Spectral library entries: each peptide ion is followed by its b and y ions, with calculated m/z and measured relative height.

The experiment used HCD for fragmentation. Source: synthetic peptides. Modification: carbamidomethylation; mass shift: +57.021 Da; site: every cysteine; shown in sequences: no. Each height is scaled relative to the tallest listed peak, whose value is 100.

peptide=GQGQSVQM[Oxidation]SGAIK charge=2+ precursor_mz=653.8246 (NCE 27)
147.11 22 y1
186.09 73 b2
243.11 15 b3
260.20 11 y2
331.23 4 y3
371.17 16 b4
375.69 2 y7(2+)
388.26 10 y4
425.23 1 y8(2+)
458.20 6 b5
468.74 5 y9(2+)
475.29 20 y5
532.77 9 y10(2+)
557.27 7 b6
561.28 34 y11(2+)
622.32 31 y6
625.31 5 y12(2+)
685.33 3 b7
750.38 77 y7
832.36 3 b8
849.45 40 y8
936.48 100 y9
1047.45 6 b11
1064.54 11 y10
1121.56 71 y11
1160.54 6 b12

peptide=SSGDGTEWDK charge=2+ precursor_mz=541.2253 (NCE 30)
147.11 15 y1
175.07 38 b2
262.14 12 y2
425.68 4 y7(2+)
448.22 18 y3
454.19 10 y8(2+)
497.71 9 y9(2+)
577.26 9 y4
678.31 12 y5
735.33 24 y6
850.36 27 y7
907.38 100 y8
994.41 9 y9

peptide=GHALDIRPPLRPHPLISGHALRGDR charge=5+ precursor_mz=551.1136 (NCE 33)
175.12 29 y1
195.09 100 b2
266.12 32 b3
382.21 10 b7(2+)
494.24 76 b5
541.30 12 y10(2+)
597.84 9 y11(2+)
631.36 7 y17(3+)
646.37 19 y12(2+)
663.71 54 y18(3+)
763.42 6 b7

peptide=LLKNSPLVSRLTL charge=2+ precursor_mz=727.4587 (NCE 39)
132.10 2 y1
227.18 10 b2
233.15 4 y2
346.23 1 y3
355.27 2 b3
449.79 2 y8(2+)
469.31 13 b4
493.31 2 y9(2+)
502.33 6 y4
556.35 5 b5
589.37 22 y5
611.39 1 b11(2+)
614.37 6 y11(2+)
653.40 1 b6
688.44 17 y6
766.48 1 b7
801.52 13 y7
898.57 100 y8
985.60 57 y9
1099.65 75 y10
1227.74 20 y11
1340.83 1 y12

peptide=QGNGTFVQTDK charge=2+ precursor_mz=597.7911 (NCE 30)
147.11 38 y1
186.09 21 b2
262.14 33 y2
300.13 8 b3
363.19 81 y3
491.25 83 y4
590.31 79 y5
737.38 100 y6
838.43 33 y7
895.45 53 y8
1009.49 37 y9
1048.47 4 b10
1066.52 25 y10

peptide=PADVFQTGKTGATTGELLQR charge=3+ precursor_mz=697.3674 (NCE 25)
169.10 29 b2
175.12 8 y1
284.12 51 b3
303.18 8 y2
358.21 2 y6(2+)
383.19 49 b4
408.73 6 y7(2+)
416.26 13 y3
459.26 7 y8(2+)
494.77 2 y9(2+)
523.27 8 b10(2+)
529.35 11 y4
530.26 23 b5
551.78 3 b11(2+)
573.81 5 y11(2+)
587.30 8 b12(2+)
637.82 10 b13(2+)
666.37 27 y13(2+)
688.35 17 b14(2+)
715.41 46 y6
716.89 42 y14(2+)
759.37 11 b7
780.92 40 y15(2+)
816.46 30 y7
837.92 8 b17(2+)
854.45 100 y16(2+)
894.46 4 b18(2+)
903.99 27 y17(2+)
917.51 28 y8
944.48 6 b9
958.49 2 b19(2+)
961.50 70 y18(2+)
988.54 11 y9
997.02 38 y19(2+)
1045.56 16 y10
1102.55 2 b11
1146.61 17 y11
1173.59 4 b12
1274.64 2 b13
1331.73 2 y13

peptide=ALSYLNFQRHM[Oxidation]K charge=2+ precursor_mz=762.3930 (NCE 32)
147.11 10 y1
185.13 100 b2
272.16 87 b3
294.15 45 y2
431.21 24 y3
435.22 30 b4
488.74 13 y7(2+)
545.28 23 y8(2+)
547.29 4 b9(2+)
548.31 10 b5
587.31 29 y4
615.82 32 b10(2+)
626.82 27 y9(2+)
670.33 66 y10(2+)
689.34 20 b11(2+)
715.37 33 y5
726.87 10 y11(2+)
809.42 5 b7
862.44 37 y6
937.48 3 b8
976.48 93 y7
1089.56 46 y8
1093.58 41 b9
1230.64 29 b10
1252.63 17 y9
1339.66 28 y10

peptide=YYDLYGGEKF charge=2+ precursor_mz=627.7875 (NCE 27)
166.09 11 y1
294.18 28 y2
327.13 44 b2
350.67 1 y6(2+)
407.21 1 y7(2+)
423.22 4 y3
442.16 83 b3
480.25 9 y4
537.27 45 y5
545.25 1 b9(2+)
546.26 2 y9(2+)
555.24 10 b4
700.33 46 y6
718.31 2 b5
775.33 1 b6
813.41 23 y7
832.35 1 b7
928.44 100 y8
961.39 2 b8
1089.49 1 b9
1091.50 29 y9

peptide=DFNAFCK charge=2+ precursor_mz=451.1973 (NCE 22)
147.11 6 y1
263.10 26 b2
307.14 12 y2
320.15 2 y5(2+)
377.15 9 b3
393.68 5 y6(2+)
448.18 6 b4
454.21 22 y3
525.25 31 y4
595.25 1 b5
639.29 100 y5
755.28 1 b6
786.36 1 y6

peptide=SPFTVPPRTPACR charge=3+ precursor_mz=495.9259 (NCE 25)
175.12 6 y1
185.09 20 b2
332.16 9 b3
429.22 2 y7(2+)
433.21 7 b4
477.75 91 y8(2+)
527.28 37 y9(2+)
532.28 4 b5
577.81 76 y10(2+)
629.33 1 b6
651.34 100 y11(2+)
699.87 5 y12(2+)

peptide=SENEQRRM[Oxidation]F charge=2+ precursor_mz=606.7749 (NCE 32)
166.09 21 y1
217.08 95 b2
331.12 23 b3
377.19 59 y5(2+)
450.72 100 b7(2+)
498.74 70 y7(2+)
524.24 92 b8(2+)

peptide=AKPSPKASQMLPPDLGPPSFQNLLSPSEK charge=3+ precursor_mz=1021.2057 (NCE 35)
147.11 21 y1
200.14 29 b2
276.16 12 y2
297.19 6 b3
363.19 22 y3
460.24 100 y4
481.28 7 b5
547.27 50 y5
625.32 7 y11(2+)
660.36 21 y6
722.38 19 y13(2+)
773.44 11 y7
887.48 14 y8
913.47 8 y17(2+)
962.00 13 y18(2+)
1015.54 8 y9
1026.54 13 b10
1139.62 42 b11
1162.61 8 y10
1249.64 7 y11
1346.70 18 y12
1443.75 15 y13
1500.77 10 y14

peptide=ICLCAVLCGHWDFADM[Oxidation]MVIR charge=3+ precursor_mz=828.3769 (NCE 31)
175.12 26 y1
274.12 100 b2
288.20 6 y2
387.21 15 b3
665.35 13 y5
780.37 12 y6
827.35 7 y13(2+)
851.41 6 y7
883.89 14 y14(2+)
933.43 16 y15(2+)
968.95 20 y16(2+)
1048.96 15 y17(2+)
1105.50 19 y18(2+)
1299.59 7 y10

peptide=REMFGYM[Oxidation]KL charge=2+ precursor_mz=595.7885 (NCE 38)
132.10 3 y1
260.20 25 y2
286.15 6 b2
407.23 4 y3
417.19 10 b3
564.26 11 b4
621.28 96 b5
784.34 100 b6
931.38 16 b7